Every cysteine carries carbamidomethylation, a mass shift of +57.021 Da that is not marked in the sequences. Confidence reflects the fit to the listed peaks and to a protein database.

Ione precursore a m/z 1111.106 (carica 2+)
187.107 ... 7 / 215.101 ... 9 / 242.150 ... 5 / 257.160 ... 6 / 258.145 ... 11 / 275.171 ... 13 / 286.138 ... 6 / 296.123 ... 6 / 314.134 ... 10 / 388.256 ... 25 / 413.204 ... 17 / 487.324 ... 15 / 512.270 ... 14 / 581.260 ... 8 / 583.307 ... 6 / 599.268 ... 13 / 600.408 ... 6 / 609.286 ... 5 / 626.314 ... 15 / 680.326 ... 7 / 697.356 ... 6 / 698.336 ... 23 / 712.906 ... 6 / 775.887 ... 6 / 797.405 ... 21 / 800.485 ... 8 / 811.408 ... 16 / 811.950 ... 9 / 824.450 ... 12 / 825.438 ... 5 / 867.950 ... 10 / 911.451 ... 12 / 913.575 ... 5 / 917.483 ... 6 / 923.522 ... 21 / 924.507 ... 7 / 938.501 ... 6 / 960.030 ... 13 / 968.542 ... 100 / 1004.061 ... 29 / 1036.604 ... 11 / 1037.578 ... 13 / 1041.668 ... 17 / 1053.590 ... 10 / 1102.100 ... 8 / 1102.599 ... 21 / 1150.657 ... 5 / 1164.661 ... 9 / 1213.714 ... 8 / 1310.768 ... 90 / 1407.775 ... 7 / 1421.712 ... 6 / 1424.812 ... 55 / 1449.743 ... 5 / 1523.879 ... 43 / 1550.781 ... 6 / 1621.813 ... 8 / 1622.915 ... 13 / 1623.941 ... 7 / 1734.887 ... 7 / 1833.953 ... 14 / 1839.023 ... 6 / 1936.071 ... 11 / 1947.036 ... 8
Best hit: DVAPSEVVNPGDKIEALVLQK
Confidence in the match: confident
Matched intensity: 84%; Protein: 30S ribosomal protein S1 (rpsA, A0A0D8FSJ1); Location: 80-100; Order taken from the database: S5-E6, G11-D12, Q20-K21
Matched peaks:
- 187.11: a2
- 215.10: b2
- 242.15: internal LQ
- 257.16: y2-H2O
- 258.15: a3
- 275.17: y2
- 286.14: b3
- 296.12: internal PSE-H2O
- 314.13: internal PSE
- 388.26: y3
- 413.20: internal PSEV
- 487.32: y4
- 512.27: internal PSEVV
- 581.26: b6-H2O
- 599.27: b6
- 600.41: y5
- 626.31: internal PSEVVN
- 680.33: b7-H2O
- 698.34: b7
- 712.91: y13++
- 775.89: b15++
- 797.41: b8
- 800.49: y7
- 811.41: b16++
- 867.95: b17++
- 911.45: b9
- 913.58: y8
- 917.48: b18++
- 960.03: y18-NH3++
- 968.54: y18++
- 1004.06: y19++
- 1041.67: y9
- 1053.59: y20++
- 1102.10: precursor-H2O++
- 1102.60: precursor-NH3++
- 1213.71: y11
- 1310.77: y12
- 1407.78: y13-NH3
- 1424.81: y13
- 1523.88: y14
- 1550.78: b15
- 1621.81: b16
- 1734.89: b17
- 1833.95: b18
- 1839.02: y17
- 1936.07: y18
- 1947.04: b19

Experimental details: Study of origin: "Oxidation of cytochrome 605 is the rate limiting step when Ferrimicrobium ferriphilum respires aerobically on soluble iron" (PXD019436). The analysed material came from Ferrimicrobium acidiphilum DSM 19497. The sample: strain: DSM 19497; material: cells. Digestion of the proteins employed trypsin. Measured on Orbitrap Fusion (HCD).